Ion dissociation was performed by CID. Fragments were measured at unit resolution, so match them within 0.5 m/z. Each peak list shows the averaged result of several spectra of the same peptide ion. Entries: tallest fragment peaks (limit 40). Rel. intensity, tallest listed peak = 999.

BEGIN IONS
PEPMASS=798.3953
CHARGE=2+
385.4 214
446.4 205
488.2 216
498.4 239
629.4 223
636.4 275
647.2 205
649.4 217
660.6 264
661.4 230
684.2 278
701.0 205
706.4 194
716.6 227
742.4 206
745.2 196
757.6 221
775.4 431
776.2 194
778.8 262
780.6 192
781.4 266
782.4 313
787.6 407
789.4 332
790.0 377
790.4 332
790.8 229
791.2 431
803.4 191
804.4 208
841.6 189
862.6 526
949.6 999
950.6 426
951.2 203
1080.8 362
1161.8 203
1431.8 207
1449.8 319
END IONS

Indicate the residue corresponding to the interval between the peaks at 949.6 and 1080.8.
The gap is 131.2, which matches methionine (M), residue mass 131.0.

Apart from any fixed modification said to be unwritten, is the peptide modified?
No, none to report.

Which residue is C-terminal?
Lysine [K].

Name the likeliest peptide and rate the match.
SVTDLMSSDTIEGLK
Estimated confidence: confident, 99%

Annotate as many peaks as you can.
385.4 → b(4)-H2O
446.4 → y(4)
498.4 → b(5)-H2O
629.4 → b(6)-H2O
647.2 → b(6)
660.6 → y(6)
757.6 → y(7)-H2O
775.4 → y(7)
789.4 → precursor-H2O^2
803.4 → b(8)-H2O
862.6 → y(8)
949.6 → y(9)
950.6 → y(9) iso1
1080.8 → y(10)
1431.8 → b(14)-H2O
1449.8 → b(14)

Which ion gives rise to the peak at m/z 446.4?
The ion at m/z 446.4 is y(4), corresponding to the last 4 residues (EGLK), charge 1+.

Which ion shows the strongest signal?
m/z 949.6 represents y(9), namely the last 9 residues (SSDTIEGLK), charge 1+.

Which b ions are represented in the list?
b6 and b14.

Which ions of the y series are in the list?
y4, y6, y7, y8, y9 and y10.